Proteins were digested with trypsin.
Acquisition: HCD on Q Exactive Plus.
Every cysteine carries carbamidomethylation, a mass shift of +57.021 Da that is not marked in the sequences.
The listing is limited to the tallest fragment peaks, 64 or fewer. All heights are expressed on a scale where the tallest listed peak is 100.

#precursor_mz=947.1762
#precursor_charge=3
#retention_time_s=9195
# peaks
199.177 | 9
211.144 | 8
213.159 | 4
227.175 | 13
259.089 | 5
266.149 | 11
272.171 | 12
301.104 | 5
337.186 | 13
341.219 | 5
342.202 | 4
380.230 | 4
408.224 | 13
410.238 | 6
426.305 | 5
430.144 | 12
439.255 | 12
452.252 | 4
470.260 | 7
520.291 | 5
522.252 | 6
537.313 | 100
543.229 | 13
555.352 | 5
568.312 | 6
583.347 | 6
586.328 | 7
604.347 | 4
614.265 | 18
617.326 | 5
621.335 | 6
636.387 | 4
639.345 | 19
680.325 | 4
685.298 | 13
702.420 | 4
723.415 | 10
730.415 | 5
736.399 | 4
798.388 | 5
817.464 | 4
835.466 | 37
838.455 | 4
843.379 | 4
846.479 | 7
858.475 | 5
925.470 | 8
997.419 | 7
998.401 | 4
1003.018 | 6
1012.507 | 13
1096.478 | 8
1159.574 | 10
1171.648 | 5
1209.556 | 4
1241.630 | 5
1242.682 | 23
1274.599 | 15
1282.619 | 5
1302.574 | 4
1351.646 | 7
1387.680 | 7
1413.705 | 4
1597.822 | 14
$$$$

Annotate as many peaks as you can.
int(PL) (211.144) | int(LL) (227.175) | int(PPA) (266.149) | y2 (272.171) | int(PPAA) (337.186) | int(LLD) (342.202) | int(PPAAA) (408.224) | b5 (410.238) | int(PLLD) (439.255) | y5-NH3 (520.291) | y5 (537.313) | b7 (568.312) | b8-H2O (621.335) | y6 (636.387) | b8 (639.345) | y7 (723.415) | b9 (736.399) | b10-H2O (817.464) | b10 (835.466) | y9 (925.470) | y20++ (1003.018) | y10 (1012.507) | y11 (1159.574) | b14 (1171.648) | b15 (1242.682) | y12 (1274.599) | y13 (1387.680) | y15 (1597.822)

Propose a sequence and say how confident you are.
PAAGLSAAPVPPAAAPLLDFSSDSVPPAPR (99%)

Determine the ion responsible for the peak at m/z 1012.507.
Peak m/z 1012.507 -> y10: the last 10 residues (SSDSVPPAPR), charge 1+.

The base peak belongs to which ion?
The signal at m/z 537.313 corresponds to y5, namely the last 5 residues (PPAPR), charge 1+.

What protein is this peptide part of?
Reticulon-4 (Rtn4, Q99P72), residues 60 to 89.

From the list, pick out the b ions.
b5, b7, b8, b9, b10, b14 and b15.